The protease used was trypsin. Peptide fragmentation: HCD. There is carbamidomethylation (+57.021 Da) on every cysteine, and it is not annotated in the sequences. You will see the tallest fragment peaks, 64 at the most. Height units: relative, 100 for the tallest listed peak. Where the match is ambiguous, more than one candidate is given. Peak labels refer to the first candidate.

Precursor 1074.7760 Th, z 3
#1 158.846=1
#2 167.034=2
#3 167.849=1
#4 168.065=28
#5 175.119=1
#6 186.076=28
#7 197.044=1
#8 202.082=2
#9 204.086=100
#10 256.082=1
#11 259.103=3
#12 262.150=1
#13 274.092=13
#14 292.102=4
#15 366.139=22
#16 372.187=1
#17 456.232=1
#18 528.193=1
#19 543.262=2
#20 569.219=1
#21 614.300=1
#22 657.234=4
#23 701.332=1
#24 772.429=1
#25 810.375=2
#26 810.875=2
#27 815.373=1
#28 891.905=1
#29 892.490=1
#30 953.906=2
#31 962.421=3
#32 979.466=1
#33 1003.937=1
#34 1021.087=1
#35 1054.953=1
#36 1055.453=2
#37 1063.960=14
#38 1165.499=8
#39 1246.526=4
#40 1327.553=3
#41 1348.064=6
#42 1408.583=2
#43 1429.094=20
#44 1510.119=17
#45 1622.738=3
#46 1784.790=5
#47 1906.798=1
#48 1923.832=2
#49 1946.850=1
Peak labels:
175.119 y1 +R
262.150 y2 +S
456.232 y4 +GH
543.262 y5 +S
614.300 y6 +A
701.332 y7 +S
815.373 y8 +N
202.082 b2 +NS
259.103 b3 +G
372.187 b4 +L
168.065 oxonium HexNAc-2H2O
186.076 oxonium HexNAc-H2O
204.086 oxonium HexNAc
366.139 oxonium HexHexNAc
528.193 oxonium Hex2HexNAc
962.421 Y0++
1063.960 Y1++
1165.499 Y2++
1246.526 Y3++
1327.553 Y4++
1408.583 Y5++
1923.832 Y0
Candidate sequences:
#1 NSGLYTCQANNSASGHSR with an N-glycan of about 1298 Da, composition not settled - 90%